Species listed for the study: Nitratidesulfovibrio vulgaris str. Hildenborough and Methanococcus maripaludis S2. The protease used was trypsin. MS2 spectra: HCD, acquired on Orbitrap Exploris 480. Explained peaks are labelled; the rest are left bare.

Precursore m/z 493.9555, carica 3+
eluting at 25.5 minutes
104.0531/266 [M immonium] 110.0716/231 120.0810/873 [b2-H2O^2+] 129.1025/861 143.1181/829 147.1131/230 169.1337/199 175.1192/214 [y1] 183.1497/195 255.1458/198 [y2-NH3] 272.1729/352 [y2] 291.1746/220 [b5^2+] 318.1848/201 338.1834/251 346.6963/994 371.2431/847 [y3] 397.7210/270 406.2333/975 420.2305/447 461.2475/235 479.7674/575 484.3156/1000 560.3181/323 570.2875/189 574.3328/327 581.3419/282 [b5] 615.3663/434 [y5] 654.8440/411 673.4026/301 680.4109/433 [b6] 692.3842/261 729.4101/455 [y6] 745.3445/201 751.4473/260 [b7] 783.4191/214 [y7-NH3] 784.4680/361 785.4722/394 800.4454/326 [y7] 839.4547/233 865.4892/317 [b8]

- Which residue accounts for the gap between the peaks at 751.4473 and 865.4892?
  Gap of 114.0419 observed, consistent with residue mass 114.0429 for asparagine (N).

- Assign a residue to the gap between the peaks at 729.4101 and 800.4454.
  The separation is 71.0353, consistent with alanine (A) at residue mass 71.0371.

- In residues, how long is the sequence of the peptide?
  Peptide length = 13 residues.

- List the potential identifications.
  KQNLPVANMIVPR
Match confidence: near certain, 99%